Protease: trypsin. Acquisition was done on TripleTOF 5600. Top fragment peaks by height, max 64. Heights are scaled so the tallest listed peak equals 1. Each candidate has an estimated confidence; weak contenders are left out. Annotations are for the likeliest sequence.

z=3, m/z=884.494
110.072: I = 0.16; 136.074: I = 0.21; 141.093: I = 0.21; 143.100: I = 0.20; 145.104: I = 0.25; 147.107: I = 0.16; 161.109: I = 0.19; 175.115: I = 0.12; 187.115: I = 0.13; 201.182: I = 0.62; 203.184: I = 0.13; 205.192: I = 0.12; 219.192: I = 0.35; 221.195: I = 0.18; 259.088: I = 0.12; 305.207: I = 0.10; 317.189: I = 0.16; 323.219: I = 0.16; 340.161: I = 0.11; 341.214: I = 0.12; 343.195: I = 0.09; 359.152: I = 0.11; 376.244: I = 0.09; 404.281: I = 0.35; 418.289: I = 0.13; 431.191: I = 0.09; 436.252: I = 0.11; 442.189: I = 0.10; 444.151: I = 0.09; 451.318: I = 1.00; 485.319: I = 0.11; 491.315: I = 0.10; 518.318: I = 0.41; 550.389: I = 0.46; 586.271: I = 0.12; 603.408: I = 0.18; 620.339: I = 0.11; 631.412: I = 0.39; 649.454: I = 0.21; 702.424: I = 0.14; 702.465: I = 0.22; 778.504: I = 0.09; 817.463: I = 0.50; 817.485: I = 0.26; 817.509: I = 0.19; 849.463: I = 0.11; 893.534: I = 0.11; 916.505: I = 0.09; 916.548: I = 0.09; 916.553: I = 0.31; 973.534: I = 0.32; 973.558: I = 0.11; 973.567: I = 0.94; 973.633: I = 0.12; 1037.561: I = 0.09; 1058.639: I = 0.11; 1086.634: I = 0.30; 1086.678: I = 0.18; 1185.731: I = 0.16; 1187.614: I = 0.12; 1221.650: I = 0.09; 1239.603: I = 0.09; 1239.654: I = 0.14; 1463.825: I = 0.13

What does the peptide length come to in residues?
Number of residues: 21.

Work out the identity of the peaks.
451.318: y1+
550.389: y2+
649.454: y3+
778.504: y4+
893.534: y5+
1037.561: y7+
1239.654: y9+
404.281: b1+
518.318: b2+
631.412: b3+
817.463: b5+
916.548: b6+
973.558: b7+
1086.634: b8+
1185.731: b9+
1221.650: y9-H2O+
603.408: a3+

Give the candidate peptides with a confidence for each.
[iTRAQ8plex]-VNLADVGIVGGLSDGSDEVVK[iTRAQ8plex] (confidence 0.99)

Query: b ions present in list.
b1, b2, b3, b5, b6, b7, b8 and b9.

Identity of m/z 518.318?
Peak m/z 518.318 -> b2+: the first 2 residues (VN), charge 1+.

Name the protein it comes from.
ENTH domain-containing protein (Ahy_B06g085865, A0A444YVZ3), residues 541 to 561; it is shared, with other genes numbering 1.